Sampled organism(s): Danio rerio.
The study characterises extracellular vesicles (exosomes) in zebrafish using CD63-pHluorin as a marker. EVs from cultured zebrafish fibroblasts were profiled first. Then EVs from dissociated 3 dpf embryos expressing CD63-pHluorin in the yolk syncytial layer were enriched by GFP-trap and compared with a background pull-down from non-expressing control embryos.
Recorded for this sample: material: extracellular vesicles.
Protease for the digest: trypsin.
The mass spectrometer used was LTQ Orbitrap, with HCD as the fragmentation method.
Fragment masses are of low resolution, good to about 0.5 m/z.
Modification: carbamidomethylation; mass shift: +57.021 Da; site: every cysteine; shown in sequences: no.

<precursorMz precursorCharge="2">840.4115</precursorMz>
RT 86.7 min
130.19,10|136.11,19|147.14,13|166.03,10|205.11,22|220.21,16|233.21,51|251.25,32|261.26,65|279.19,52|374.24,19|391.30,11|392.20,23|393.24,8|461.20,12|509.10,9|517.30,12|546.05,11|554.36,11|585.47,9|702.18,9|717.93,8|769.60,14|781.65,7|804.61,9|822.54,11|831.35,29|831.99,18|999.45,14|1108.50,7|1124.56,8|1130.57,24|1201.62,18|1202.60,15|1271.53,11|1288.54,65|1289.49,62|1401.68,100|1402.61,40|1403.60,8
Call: [Acetyl]-VHLSAMTENTYLMK - 70%; else none of these - 30%
Peak assignments: 147.14 = y1 +K, 391.30 = y3 +LM, 554.36 = y4 +Y, 999.45 = y8, 1130.57 = y9 +M, 1201.62 = y10 +A, 1288.54 = y11 +S, 1401.68 = y12 +L, 279.19 = b2 +[Acetyl]-VH, 392.20 = b3 +L, 130.19 = y1-NH3, 261.26 = b2-H2O, 461.20 = b4-H2O, 1108.50 = b10-H2O, 251.25 = a2, 374.24 = b3-H2O or y3-NH3, 769.60 = y6 or y13^2, 1271.53 = b11-H2O or y11-NH3, 831.35 = parent-H2O^2, 136.11 = immonium Y, 393.24 = b3 isotope, 1202.60 = y10 isotope, 1289.49 = y11 isotope